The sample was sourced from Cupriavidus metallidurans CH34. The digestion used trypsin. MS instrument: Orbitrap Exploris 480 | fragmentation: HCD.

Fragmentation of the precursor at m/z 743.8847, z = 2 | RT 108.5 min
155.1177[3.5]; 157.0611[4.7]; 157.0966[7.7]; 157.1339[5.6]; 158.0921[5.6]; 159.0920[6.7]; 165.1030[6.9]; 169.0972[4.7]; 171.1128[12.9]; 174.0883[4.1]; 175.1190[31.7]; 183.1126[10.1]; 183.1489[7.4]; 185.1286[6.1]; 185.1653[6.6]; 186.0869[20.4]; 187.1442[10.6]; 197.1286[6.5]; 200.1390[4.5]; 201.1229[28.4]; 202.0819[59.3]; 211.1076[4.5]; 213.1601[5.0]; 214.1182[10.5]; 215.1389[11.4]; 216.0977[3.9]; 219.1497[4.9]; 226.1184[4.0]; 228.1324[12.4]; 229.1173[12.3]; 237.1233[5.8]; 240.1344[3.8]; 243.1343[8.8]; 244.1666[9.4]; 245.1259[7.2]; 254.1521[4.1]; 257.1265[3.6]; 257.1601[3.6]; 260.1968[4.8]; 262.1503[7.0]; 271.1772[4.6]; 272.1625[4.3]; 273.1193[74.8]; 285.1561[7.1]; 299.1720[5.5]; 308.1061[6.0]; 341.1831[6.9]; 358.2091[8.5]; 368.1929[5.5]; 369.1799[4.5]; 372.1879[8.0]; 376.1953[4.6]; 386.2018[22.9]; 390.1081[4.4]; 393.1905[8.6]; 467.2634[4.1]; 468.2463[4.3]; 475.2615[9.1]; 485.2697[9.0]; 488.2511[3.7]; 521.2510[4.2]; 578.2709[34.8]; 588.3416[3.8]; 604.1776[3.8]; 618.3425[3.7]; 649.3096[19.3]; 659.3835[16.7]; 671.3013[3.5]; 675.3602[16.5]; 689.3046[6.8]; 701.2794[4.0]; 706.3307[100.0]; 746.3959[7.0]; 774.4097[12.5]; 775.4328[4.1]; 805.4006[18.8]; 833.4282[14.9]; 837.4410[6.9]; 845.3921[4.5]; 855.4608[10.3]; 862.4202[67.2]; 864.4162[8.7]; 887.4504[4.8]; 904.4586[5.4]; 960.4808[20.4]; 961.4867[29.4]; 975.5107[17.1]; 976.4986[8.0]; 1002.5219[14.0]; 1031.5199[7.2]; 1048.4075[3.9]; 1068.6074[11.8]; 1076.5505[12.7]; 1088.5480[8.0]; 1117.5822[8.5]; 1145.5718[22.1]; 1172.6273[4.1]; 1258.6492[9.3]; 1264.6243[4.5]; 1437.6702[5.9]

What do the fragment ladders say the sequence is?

Neutral mass 1485.755 Da (precursor m/z 743.8847, 2+).

y series from the C-terminal end, starting value H2O + H+ (19.018):
y1 175.1190: +156.1012 = R
y3 376.1953: +201.0763 = possibly N + S
y4 475.2615: +99.0662 = V
y5 588.3416: +113.0801 = L/I
y6 659.3835: +71.0419 = A
y7 774.4097: +115.0262 = D
y8 960.4808: +186.0711 = W
y9 1031.5199: +71.0391 = A
y10 1088.5480: +57.0281 = G
y11 1145.5718: +57.0238 = G
y12 1258.6492: +113.0774 = L/I
From the end of the y ladder to the whole peptide (MH+): 228.11 = possibly D + L/I, or E + V, or M + P

Result: <gap 228.11>LGGAWDALV<gap 201.0763>R, incomplete where a mass is shown. Any L could be I.

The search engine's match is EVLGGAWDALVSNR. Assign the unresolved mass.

228.11 Da is EV, whose residues add up to 228.111.
201.0763 Da is SN, whose residues add up to 201.075.
Total: 1485.758 Da calculated, 1485.755 Da from the precursor.

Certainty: 0.98
Assignments: 158.0921 is y1-NH3, 159.0920 is imm(W), 175.1190 is y1, 201.1229 is a2, 211.1076 is b2-H2O, 229.1173 is b2, 376.1953 is y3, 475.2615 is y4, 588.3416 is y5, 659.3835 is y6, 774.4097 is y7, 960.4808 is y8, 1031.5199 is y9, 1088.5480 is y10, 1145.5718 is y11, 1258.6492 is y12
Probably co-isolated: AGLKPSDVSFIGVGASAGAVAAMR, charge 3, m/z 744.73; its peaks: 618.3425 is y6, 675.3602 is y7, 746.3959 is y8, 833.4282 is y9, 855.4608 is b9, 961.4867 is y11, 1002.5219 is b10, 1117.5822 is y13, 1172.6273 is b12